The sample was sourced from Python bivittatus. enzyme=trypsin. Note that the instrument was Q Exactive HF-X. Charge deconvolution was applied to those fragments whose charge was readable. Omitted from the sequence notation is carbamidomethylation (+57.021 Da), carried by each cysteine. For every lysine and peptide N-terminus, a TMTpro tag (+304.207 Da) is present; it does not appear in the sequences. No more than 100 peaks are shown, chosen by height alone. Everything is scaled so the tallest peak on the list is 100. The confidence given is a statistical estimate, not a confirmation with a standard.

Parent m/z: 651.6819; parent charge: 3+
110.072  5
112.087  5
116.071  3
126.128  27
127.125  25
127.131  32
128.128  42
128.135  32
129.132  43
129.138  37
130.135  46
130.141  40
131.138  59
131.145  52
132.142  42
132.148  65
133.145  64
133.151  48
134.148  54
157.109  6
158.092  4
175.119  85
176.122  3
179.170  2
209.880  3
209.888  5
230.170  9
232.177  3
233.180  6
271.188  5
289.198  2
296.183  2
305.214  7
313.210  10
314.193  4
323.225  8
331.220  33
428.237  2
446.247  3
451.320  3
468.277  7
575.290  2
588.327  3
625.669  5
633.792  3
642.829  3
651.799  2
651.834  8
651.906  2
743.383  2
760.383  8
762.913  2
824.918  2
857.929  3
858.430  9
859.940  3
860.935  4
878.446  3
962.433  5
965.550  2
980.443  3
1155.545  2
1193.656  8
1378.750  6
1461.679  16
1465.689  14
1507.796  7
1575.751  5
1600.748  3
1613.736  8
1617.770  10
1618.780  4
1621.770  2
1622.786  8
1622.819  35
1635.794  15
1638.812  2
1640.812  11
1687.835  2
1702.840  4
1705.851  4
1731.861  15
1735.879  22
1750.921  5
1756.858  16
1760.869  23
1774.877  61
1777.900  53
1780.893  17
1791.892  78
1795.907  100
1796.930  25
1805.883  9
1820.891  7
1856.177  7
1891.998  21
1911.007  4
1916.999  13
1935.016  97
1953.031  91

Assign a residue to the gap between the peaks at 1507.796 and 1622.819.
The residue matching the gap of 115.023 is aspartate (D), residue mass 115.027.

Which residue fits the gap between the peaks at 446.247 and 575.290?
Delta = 129.043; match: glutamate (E) (residue mass 129.043).

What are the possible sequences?
YYEGKEEDRR
Confidence: 0.99

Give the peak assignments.
112.09: Imm-R-17
126.13: tag reporter
127.13: tag reporter
127.13: tag reporter
128.13: tag reporter
128.14: tag reporter
129.13: tag reporter
129.14: tag reporter
130.14: tag reporter
130.14: tag reporter
131.14: tag reporter
131.15: tag reporter
132.14: tag reporter
132.15: tag reporter
133.15: tag reporter
133.15: tag reporter
134.15: tag reporter
157.11: y1-18
158.09: y1-17
175.12: y1
176.12: y1 isotope
305.21: cleaved tag
313.21: y2-18
314.19: y2-17
331.22: y2
428.24: y3-18
446.25: y3
468.28: b1
575.29: y4
588.33: y7-18^2+
743.38: y9^2+
760.38: b3
1193.66: y7
1378.75: b6
1507.80: b7
1622.82: b8
1953.03: parent

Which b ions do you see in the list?
b1, b3, b6, b7 and b8.

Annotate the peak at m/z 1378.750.
The signal at m/z 1378.750 is annotated b6: the first 6 residues (YYEGKE), charge 1+.

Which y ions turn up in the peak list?
y1, y2, y3, y4, y7 and y9.